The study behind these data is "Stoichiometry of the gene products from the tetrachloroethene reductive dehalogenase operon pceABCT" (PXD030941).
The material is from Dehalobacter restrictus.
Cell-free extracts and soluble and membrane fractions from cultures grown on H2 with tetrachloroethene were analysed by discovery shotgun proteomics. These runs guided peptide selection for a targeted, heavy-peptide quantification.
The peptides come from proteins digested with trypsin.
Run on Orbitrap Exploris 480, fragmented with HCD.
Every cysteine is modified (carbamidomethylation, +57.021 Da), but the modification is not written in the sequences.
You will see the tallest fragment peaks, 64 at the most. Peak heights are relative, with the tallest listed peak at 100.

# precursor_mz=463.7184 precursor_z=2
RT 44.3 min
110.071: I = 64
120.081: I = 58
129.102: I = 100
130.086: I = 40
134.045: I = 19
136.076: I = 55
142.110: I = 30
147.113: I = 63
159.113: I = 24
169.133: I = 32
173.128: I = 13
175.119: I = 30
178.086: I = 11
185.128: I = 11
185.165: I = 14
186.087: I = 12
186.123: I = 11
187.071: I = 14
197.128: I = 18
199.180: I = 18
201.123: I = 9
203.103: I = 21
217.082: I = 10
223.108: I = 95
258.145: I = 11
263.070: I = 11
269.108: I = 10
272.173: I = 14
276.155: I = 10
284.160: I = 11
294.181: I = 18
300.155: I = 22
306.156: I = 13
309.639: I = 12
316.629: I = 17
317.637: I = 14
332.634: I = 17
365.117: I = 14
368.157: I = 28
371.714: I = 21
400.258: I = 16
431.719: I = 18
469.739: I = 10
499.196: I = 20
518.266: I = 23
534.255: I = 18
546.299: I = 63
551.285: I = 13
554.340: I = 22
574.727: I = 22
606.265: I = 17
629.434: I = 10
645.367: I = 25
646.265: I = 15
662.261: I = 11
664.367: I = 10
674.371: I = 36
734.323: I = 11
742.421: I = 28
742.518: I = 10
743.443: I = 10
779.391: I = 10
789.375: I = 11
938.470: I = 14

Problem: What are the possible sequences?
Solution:
1. M(ox)DIQEFK, 99%

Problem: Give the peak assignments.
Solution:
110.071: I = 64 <unknown>
120.081: I = 58 <Imm-F>
129.102: I = 100 <y1-H2O>
130.086: I = 40 <y1-NH3>
134.045: I = 19 <unknown>
136.076: I = 55 <unknown>
142.110: I = 30 <unknown>
147.113: I = 63 <y1>
159.113: I = 24 <unknown>
169.133: I = 32 <unknown>
173.128: I = 13 <unknown>
175.119: I = 30 <unknown>
178.086: I = 11 <unknown>
185.128: I = 11 <unknown>
185.165: I = 14 <unknown>
186.087: I = 12 <unknown>
186.123: I = 11 <unknown>
187.071: I = 14 <unknown>
197.128: I = 18 <unknown>
199.180: I = 18 <unknown>
201.123: I = 9 <unknown>
203.103: I = 21 <unknown>
217.082: I = 10 <unknown>
223.108: I = 95 <unknown>
258.145: I = 11 <unknown>
263.070: I = 11 <b2>
269.108: I = 10 <unknown>
272.173: I = 14 <unknown>
276.155: I = 10 <unknown>
284.160: I = 11 <unknown>
294.181: I = 18 <y2>
300.155: I = 22 <unknown>
306.156: I = 13 <unknown>
309.639: I = 12 <unknown>
316.629: I = 17 <unknown>
317.637: I = 14 <unknown>
332.634: I = 17 <unknown>
365.117: I = 14 <unknown>
368.157: I = 28 <unknown>
371.714: I = 21 <unknown>
400.258: I = 16 <unknown>
431.719: I = 18 <precursor-CH4SO^2>
469.739: I = 10 <unknown>
499.196: I = 20 <unknown>
518.266: I = 23 <unknown>
534.255: I = 18 <y4-NH3>
546.299: I = 63 <unknown>
551.285: I = 13 <y4>
554.340: I = 22 <unknown>
574.727: I = 22 <unknown>
606.265: I = 17 <unknown>
629.434: I = 10 <unknown>
645.367: I = 25 <unknown>
646.265: I = 15 <unknown>
662.261: I = 11 <unknown>
664.367: I = 10 <y5>
674.371: I = 36 <unknown>
734.323: I = 11 <unknown>
742.421: I = 28 <unknown>
742.518: I = 10 <unknown>
743.443: I = 10 <unknown>
779.391: I = 10 <y6>
789.375: I = 11 <unknown>
938.470: I = 14 <unknown>

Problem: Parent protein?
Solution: Aminotransferase (GQ588_08620, A0A857DH78), residues 153 to 159.

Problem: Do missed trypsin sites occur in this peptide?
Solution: None.